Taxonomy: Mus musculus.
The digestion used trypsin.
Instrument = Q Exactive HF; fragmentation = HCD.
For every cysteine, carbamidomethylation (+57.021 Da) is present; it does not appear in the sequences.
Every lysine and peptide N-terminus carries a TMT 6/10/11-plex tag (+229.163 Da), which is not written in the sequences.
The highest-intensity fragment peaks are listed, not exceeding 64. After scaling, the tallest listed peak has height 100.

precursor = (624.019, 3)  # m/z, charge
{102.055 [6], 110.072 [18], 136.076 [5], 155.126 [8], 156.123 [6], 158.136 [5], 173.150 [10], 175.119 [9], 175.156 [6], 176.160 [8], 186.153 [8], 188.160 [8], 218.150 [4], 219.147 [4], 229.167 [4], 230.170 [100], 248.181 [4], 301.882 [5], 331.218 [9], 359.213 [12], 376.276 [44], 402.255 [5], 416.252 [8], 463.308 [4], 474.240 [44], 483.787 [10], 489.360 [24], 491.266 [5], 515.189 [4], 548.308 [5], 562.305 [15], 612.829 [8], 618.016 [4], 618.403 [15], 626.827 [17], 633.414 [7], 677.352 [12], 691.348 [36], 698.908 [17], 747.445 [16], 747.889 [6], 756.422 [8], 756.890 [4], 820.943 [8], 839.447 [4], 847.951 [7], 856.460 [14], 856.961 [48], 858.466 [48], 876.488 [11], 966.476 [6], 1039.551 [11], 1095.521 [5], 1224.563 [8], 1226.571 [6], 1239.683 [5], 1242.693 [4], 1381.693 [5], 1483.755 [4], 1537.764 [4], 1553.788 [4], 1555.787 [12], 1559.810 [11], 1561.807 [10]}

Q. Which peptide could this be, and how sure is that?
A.
1. EDKYEEEIK, probability 0.99

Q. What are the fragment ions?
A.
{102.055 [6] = imm E, 110.072 [18] = ?, 136.076 [5] = imm Y, 155.126 [8] = ?, 156.123 [6] = ?, 158.136 [5] = ?, 173.150 [10] = ?, 175.119 [9] = ?, 175.156 [6] = ?, 176.160 [8] = ?, 186.153 [8] = ?, 188.160 [8] = ?, 218.150 [4] = ?, 219.147 [4] = ?, 229.167 [4] = ?, 230.170 [100] = intact tag, 248.181 [4] = ?, 301.882 [5] = ?, 331.218 [9] = a1+, 359.213 [12] = b1+, 376.276 [44] = y1+, 402.255 [5] = ?, 416.252 [8] = b3++, 463.308 [4] = ?, 474.240 [44] = b2+, 483.787 [10] = ?, 489.360 [24] = y2+, 491.266 [5] = ?, 515.189 [4] = ?, 548.308 [5] = ?, 562.305 [15] = b5++, 612.829 [8] = ?, 618.016 [4] = precursor-H2O+++, 618.403 [15] = y3+, 626.827 [17] = b6++, 633.414 [7] = ?, 677.352 [12] = ?, 691.348 [36] = b7++, 698.908 [17] = y7++, 747.445 [16] = y4+, 747.889 [6] = b8++, 756.422 [8] = y8++, 756.890 [4] = ?, 820.943 [8] = ?, 839.447 [4] = ?, 847.951 [7] = ?, 856.460 [14] = ?, 856.961 [48] = ?, 858.466 [48] = ?, 876.488 [11] = y5+, 966.476 [6] = ?, 1039.551 [11] = y6+, 1095.521 [5] = ?, 1224.563 [8] = ?, 1226.571 [6] = ?, 1239.683 [5] = ?, 1242.693 [4] = ?, 1381.693 [5] = b7+, 1483.755 [4] = ?, 1537.764 [4] = ?, 1553.788 [4] = ?, 1555.787 [12] = ?, 1559.810 [11] = ?, 1561.807 [10] = ?}

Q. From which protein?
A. Tropomyosin beta chain (Tpm2, P58774), residues 218 to 226 (not unique: other genes encoding it, 4).

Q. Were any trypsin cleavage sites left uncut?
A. 1, C-terminal to K3.